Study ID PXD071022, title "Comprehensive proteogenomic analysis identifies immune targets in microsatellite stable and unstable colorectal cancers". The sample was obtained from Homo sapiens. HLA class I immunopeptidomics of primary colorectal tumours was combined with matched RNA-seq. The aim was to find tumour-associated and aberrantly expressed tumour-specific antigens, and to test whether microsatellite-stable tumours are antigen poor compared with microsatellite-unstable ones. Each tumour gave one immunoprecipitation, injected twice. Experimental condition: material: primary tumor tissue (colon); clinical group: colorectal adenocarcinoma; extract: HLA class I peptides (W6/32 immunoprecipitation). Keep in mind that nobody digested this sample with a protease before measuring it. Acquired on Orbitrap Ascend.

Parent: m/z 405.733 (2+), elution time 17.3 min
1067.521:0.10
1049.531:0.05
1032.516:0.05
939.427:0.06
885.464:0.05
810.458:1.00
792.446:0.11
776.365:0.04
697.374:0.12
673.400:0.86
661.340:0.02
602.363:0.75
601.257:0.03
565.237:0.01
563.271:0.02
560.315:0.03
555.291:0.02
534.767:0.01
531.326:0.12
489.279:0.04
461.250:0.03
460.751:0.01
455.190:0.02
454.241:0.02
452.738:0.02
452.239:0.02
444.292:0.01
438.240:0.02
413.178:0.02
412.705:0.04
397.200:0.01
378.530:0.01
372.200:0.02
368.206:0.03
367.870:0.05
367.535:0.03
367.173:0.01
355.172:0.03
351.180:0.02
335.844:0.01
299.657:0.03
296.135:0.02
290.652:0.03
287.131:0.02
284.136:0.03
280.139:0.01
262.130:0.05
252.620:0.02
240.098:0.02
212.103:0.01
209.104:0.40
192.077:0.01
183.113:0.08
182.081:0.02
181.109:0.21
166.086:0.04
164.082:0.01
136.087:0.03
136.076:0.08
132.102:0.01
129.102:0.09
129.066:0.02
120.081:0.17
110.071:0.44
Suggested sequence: HAASGRVL
Chance of being right: 99%
Modified residues: none
Elemental formula: C34H59N13O10
Theoretical neutral mass: 809.4508 Da
Intensity explained: 68%
Protein match: Galactose mutarotase (GALM, Q96C23)
Location: 262-269
Protein's organism: Homo sapiens
Precursor neutral mass: 809.451 Da
Residues whose order the peaks leave open: G5-R6
Peak labels: 810.458 [prec], 673.400 [y7], 602.363 [y6], 110.071 [imm. H], 209.104 [b2], 181.109 [a2], 531.326 [y5], 262.130 [b3-H2O], 290.652 [b6 2+], 563.271 [b6-NH3], 372.200 [int. ASGR], 367.173 [b4], 444.292 [y4], 132.102 [y1], 280.139 [b3]